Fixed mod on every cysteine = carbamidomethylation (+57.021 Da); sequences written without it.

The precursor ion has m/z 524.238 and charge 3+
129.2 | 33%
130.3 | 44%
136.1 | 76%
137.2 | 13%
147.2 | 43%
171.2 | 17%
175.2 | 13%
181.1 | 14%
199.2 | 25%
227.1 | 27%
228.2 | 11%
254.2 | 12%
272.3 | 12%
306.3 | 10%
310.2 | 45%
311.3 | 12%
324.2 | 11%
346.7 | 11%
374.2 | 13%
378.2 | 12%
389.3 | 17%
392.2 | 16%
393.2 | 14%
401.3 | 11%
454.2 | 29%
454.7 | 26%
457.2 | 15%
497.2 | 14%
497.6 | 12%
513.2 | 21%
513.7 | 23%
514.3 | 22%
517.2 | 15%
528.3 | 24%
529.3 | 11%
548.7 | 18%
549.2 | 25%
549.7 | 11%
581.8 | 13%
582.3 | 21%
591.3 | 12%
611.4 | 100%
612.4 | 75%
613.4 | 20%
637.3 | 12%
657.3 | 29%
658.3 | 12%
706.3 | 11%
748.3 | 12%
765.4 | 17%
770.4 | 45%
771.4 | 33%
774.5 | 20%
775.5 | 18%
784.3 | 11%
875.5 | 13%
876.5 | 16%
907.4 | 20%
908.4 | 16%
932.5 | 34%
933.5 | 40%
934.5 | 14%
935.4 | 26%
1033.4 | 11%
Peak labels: 136.1 (imm(Y)) | 147.2 (y1+) | 310.2 (y2+) | 392.2 (b6-H2O++) | 401.3 (b6++) | 454.2 (y7++) | 457.2 (y3+) | 513.2 (b8-H2O++) | 528.3 (y4+) | 529.3 (y4+ M+1) | 548.7 (b9-H2O++) | 591.3 (y9++) | 657.3 (y5+) | 658.3 (y5+ M+1) | 770.4 (y6+) | 907.4 (y7+)
Call: QDM[Oxidation]SWHLEAFYK (prob. 99%)
Modifications: oxidation on M3; Matched intensity: 30%; Bonds covered: 8 of 11; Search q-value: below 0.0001; Measured neutral mass: 1569.692 Da; Residues whose order the peaks leave open: Q1-M3, S4-W5

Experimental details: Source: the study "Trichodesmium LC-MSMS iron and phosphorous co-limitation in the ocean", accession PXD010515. The sample under study is from Trichodesmium erythraeum IMS101. Sample details: strain: IMS101. Proteolysis was carried out with trypsin. Note that the instrument was Orbitrap Fusion. Fragments were measured at unit resolution, so match them within 0.5 m/z.